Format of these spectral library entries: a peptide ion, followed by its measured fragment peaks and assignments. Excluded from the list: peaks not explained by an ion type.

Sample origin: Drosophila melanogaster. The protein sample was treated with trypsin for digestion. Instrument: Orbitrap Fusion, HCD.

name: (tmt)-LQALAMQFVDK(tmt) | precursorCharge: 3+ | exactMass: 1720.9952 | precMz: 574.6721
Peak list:
120.081=51 "F immonium"
203.084=7 "internal AM"
230.169=35 "intact tag"
260.106=8 "internal MQ"
343.254=18 "b1+"
376.275=62 "y1+"
471.313=33 "b2+"
491.303=52 "y2+"
514.356=8 "a3+"
542.350=68 "b3+"
590.372=41 "y3+"
627.439=11 "a4+"
655.434=71 "b4+"
726.470=100 "b5+"
737.439=29 "y4+"
848.472=7 "y5-NH3+"
857.513=16 "b6+"
Confidence: near certain

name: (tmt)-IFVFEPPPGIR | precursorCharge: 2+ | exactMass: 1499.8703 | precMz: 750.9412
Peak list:
120.081=44 "F immonium"
175.119=22 "y1+"
230.170=100 "intact tag"
315.259=35 "a1+"
343.254=25 "b1+"
425.249=13 "y4-NH3+"
490.323=35 "b2+"
522.303=20 "y5-NH3+"
589.391=39 "b3+"
619.357=23 "y6-NH3+"
636.382=100 "y6+"
736.459=17 "b4+"
865.502=46 "b5+"
912.492=14 "y8+"
1158.626=14 "y10+"
Confidence: near certain

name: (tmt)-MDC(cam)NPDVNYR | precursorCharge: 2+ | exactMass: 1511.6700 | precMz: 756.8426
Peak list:
136.075=25 "Y immonium"
158.092=12 "y1-NH3+"
175.119=42 "y1+"
213.087=19 "internal PD"
214.119=10 "internal VN"
230.170=100 "intact tag"
321.156=10 "y2-NH3+"
333.216=16 "a1+"
338.182=11 "y2+"
361.211=9 "b1+"
435.199=14 "y3-NH3+"
476.238=39 "b2+"
551.293=69 "y4+"
608.273=9 "a3+"
636.268=14 "b3+"
722.315=19 "a4+"
746.347=9 "y6-NH3+"
750.310=43 "b4+"
763.373=18 "y6+"
962.389=56 "b6+"
1037.444=20 "y8+"
1152.474=14 "y9+"
Confidence: near certain